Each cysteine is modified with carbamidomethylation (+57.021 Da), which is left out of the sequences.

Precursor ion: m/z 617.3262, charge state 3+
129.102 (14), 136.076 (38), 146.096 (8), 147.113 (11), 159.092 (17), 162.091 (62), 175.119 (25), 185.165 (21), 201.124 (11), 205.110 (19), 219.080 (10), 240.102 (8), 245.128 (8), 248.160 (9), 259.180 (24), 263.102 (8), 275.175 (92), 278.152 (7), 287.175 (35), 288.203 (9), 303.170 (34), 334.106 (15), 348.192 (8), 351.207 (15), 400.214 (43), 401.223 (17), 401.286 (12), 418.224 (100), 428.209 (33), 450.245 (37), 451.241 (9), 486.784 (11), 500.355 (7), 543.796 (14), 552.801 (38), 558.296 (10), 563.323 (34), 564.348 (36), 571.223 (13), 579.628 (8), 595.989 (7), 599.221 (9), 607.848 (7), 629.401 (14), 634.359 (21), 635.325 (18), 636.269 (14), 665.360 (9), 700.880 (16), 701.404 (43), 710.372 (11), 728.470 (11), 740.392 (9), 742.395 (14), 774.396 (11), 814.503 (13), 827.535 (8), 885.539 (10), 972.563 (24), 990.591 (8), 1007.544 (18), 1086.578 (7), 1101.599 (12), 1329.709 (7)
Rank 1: (+26)-IYM(ox)ADLESALHYILR (80%) / another sequence or form (20%)
Neutral mass: 1848.957 Da
Ions assigned:
| m/z | ion |
|---|---|
| 275.175 | a_2 |
| 701.404 | y_5 |
| 136.076 | Imm-Y |
| 564.348 | y_4 |
| 303.170 | b_2 |
| 175.119 | y_1 |
| 972.563 | y_8 |
| 700.880 | y_12++ |
| 334.106 | int(M(ox)AD) |
| 351.207 | y_5++ |
| 742.395 | y_13-CH4SO++ |
| 636.269 | b_5 |
| 401.286 | y_3 |
| 1101.599 | y_9 |
| 486.784 | y_8++ |
| 774.396 | y_13++ |
| 665.360 | y_11++ |
| 288.203 | y_2 |
| 595.989 | p-CH4SO+++ |
| 1329.709 | y_11 |
| 607.848 | y_10++ |

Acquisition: The sample originates from Homo sapiens. Peptides were generated by digestion with trypsin. For these measurements the instrument was Q Exactive Plus and fragmentation was done by HCD.